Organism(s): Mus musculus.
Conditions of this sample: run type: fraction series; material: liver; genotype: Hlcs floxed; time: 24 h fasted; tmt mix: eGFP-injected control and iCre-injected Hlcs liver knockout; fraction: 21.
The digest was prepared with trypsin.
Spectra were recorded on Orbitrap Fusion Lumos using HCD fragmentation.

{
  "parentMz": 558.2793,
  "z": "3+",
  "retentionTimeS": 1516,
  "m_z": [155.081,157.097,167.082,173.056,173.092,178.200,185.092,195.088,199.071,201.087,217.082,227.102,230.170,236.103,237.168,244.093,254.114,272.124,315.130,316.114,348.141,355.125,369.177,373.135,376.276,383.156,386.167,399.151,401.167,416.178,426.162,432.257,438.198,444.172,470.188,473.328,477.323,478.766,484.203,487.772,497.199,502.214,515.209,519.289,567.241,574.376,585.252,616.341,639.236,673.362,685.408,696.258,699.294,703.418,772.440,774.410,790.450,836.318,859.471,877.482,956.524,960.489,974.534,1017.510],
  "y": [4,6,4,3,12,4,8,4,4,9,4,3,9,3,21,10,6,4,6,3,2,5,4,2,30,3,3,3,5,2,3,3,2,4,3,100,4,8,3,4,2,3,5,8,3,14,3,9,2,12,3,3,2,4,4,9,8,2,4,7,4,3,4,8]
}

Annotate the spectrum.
{"376.276": "y1", "473.328": "y2", "237.168": "y2 2+", "574.376": "y3", "703.418": "y4", "790.450": "y5", "877.482": "y6", "974.534": "y7", "487.772": "y7 2+", "201.087": "b2", "316.114": "b3", "373.135": "b4", "444.172": "b5", "515.209": "b6", "699.294": "b8", "685.408": "y4-H2O", "772.440": "y5-H2O", "859.471": "y6-H2O", "956.524": "y7-H2O", "478.766": "y7-H2O 2+", "355.125": "b4-H2O", "426.162": "b5-H2O", "497.199": "b6-H2O", "173.092": "a2", "416.178": "a5", "157.097": "int PS-CO", "167.082": "int PS-H2O", "173.056": "int DG", "185.092": "int PS", "199.071": "int SE-H2O", "217.082": "int SE", "244.093": "int DGA", "254.114": "int SPS-H2O", "272.124": "int SPS", "315.130": "int DGAA", "369.177": "int PSPS", "401.167": "int PSSE", "502.214": "int PSSET", "585.252": "int PSPSSE", "230.170": "cleaved tag"}

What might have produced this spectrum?
AEDGAAPSPSSETPK[TMT6plex]
Certainty: near certain, 99%